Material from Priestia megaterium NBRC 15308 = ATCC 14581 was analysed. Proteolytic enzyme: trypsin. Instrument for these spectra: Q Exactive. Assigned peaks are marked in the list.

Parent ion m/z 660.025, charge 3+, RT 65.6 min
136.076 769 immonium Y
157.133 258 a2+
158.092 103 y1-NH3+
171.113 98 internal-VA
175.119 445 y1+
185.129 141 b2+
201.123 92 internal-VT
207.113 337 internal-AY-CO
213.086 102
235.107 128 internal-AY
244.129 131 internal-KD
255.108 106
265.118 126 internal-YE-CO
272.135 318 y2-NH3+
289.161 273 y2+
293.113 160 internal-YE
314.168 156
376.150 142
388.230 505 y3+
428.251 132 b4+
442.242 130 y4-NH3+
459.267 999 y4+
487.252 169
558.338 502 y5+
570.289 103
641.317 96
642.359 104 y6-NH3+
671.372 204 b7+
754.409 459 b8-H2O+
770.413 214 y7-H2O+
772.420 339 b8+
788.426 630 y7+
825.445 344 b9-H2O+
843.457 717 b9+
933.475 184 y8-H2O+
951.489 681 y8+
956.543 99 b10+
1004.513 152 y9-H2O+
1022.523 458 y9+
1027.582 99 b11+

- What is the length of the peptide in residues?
  Length: 19 residues.

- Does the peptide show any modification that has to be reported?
  No modifications to list.

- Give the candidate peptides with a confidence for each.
  ALKDSGVTAIAYETVAVNR
Conf.: very strong, 99%
Could also be: -

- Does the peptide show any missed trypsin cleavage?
  Missed after K3; count 1.